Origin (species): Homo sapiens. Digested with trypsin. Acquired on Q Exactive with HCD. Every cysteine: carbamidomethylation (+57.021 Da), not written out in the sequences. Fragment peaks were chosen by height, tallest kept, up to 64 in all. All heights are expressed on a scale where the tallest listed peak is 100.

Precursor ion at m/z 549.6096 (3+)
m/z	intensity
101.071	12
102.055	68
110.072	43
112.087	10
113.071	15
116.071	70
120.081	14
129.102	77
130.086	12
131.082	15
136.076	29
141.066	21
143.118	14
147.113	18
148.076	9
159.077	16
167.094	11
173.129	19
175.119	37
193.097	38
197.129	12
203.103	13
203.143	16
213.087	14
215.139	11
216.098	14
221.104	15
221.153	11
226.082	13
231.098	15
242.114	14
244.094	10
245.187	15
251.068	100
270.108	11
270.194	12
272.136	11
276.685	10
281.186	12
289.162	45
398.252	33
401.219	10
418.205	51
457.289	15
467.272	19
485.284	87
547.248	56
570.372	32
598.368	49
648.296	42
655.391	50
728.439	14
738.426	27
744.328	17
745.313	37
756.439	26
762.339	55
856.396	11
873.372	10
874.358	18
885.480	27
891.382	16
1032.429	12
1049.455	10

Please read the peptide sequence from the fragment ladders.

With a charge of 3+, the precursor at m/z 549.6096 amounts to 1645.807 Da as a neutral molecule.

y series (read from the C-terminus; start 19.018, water plus a proton):
y1 175.119: +156.101 = R
y2 289.162: +114.043 = N
y3 418.205: +129.043 = E
y4 547.248: +129.043 = E
y5 648.296: +101.048 = T
y6 762.339: +114.043 = N
y7 891.382: +129.043 = E
y9 1049.455: +158.073 = a gap that fits A + S, or G + T (order open)
From: last y ion; to: whole peptide (MH+); difference: 597.36 = an unread stretch

b ions: N-terminus first, starting mass one proton (1.007):
b2 270.194: +269.187 = a gap that fits L/I + R (order open)
b3 398.252: +128.058 = Q
b4 485.284: +87.032 = S
b5 598.368: +113.084 = L/I
b6 655.391: +57.023 = G
b7 756.439: +101.048 = T
b8 885.480: +129.041 = E

Partial sequence: [269.187 Da]QSLGTENTEENR. L = Leu or Ile.

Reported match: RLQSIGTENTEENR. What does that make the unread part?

RL weighs 269.185, for the gap of 269.187.
Calculated mass 1645.802 Da; observed 1645.807 Da.

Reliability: 99%
Explained peaks: 175.12 y1 | 289.16 y2 | 418.21 y3 | 547.25 y4 | 648.30 y5 | 762.34 y6 | 891.38 y7 | 1049.46 y9 | 270.19 b2 | 398.25 b3 | 485.28 b4 | 598.37 b5 | 655.39 b6 | 756.44 b7 | 885.48 b8 | 272.14 y2-NH3 | 744.33 y6-H2O | 745.31 y6-NH3 | 873.37 y7-H2O | 874.36 y7-NH3 | 1032.43 y9-NH3 | 467.27 b4-H2O | 738.43 b7-H2O | 457.29 a4 | 570.37 a5 | 728.44 a7 | 131.08 GT-CO internal | 141.07 GT-H2O internal | 159.08 GT internal | 203.10 TE-CO internal | 213.09 TE-H2O internal | 216.10 QS internal | 226.08 EN-H2O internal | 231.10 TE internal | 244.09 EN internal | 101.07 imm Q | 102.06 imm E | 112.09 imm R-NH3